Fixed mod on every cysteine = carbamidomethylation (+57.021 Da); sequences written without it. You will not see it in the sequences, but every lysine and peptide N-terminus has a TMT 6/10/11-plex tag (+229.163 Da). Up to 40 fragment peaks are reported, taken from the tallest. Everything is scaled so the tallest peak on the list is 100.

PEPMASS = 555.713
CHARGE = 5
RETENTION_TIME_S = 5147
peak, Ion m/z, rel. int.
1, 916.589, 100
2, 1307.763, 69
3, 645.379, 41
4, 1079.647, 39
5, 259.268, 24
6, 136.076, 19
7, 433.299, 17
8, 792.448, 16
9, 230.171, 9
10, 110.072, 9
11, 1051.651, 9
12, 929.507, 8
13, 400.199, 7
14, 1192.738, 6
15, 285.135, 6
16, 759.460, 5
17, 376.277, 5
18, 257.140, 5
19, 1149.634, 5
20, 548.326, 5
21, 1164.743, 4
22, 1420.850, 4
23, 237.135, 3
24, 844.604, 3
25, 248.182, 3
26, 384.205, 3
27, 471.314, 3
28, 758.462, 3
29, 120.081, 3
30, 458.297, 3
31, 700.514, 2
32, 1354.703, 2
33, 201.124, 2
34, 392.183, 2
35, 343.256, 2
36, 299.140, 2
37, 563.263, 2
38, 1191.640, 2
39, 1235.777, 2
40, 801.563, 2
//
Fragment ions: imm(H) (110.07), imm(F) (120.08), imm(Y) (136.08), tag ion (230.17), internal VH (237.14), internal HF-CO (257.14), internal HF (285.14), b1 (343.26), y1 (376.28), internal VHF (384.21), internal DYI (392.18), internal YVH (400.20), y2 (433.30), y3 (548.33), internal YYVH (563.26), y4 (645.38), b2 (700.51), y5 (792.45), b3 (801.56), b4 (916.59), y6 (929.51), a5 (1051.65), b5 (1079.65), a6 (1164.74), y8 (1191.64), b6 (1192.74), b7 (1307.76), y9 (1354.70), b8 (1420.85)
Suggested sequence: LKTDYIDLYYVHFPDGK
How sure: 99%
Alternative assignments: none
Elemental formula: C124[13C]12H203N24[15N]3O34; Calculated monoisotopic mass: 2773.5299 Da; Bonds covered: 15 of 16; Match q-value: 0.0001

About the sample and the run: Material from Bacillus subtilis PY79 was analysed. Experimental condition: strain: PY79; material: mature spores; extract: high pH reversed-phase peptide fraction; fraction: 6. The digesting enzyme was trypsin. What were the spectra measured on? Orbitrap Fusion.